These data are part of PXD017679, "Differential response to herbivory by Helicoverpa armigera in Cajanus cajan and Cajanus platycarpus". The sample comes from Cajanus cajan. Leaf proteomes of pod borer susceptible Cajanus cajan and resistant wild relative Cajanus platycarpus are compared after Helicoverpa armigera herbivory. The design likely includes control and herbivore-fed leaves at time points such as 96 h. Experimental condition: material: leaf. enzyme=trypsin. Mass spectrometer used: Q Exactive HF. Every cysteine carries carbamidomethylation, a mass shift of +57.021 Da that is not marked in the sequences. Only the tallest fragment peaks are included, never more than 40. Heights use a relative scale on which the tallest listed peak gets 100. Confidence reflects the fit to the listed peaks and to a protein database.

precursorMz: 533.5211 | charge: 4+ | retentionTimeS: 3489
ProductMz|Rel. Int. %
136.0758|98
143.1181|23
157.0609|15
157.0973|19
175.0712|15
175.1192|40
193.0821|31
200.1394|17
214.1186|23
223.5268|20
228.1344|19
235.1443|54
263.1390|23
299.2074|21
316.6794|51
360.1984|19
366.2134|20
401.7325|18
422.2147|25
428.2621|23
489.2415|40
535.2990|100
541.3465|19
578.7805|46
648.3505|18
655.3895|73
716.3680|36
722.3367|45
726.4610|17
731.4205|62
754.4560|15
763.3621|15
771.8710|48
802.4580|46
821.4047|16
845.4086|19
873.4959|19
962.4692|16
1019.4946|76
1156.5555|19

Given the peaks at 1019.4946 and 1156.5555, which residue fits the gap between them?
Delta = 137.0609; match: histidine (H) (residue mass 137.0589).

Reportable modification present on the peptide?
No, none to report.

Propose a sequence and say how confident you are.
VGGIYVVTADHGNAEDMVKR
Match probability: 99%

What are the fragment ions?
175.1192: y1
648.3505: y5
962.4692: y8
1019.4946: y9
1156.5555: y10
578.7805: y10++
722.3367: y13++
771.8710: y14++
821.4047: y15++
157.0973: b2
214.1186: b3
763.3621: y14-NH3++
228.1344: internal GGI
136.0758: imm Y
Probable second peptide in the scan: RLASINVENIEANR, 3+, precursor 533.63. Ions: y3 360.1984, b4 428.2621, y4 489.2415, b5 541.3465, b6 655.3895, y6 716.3680, b7 754.4560, y7 845.4086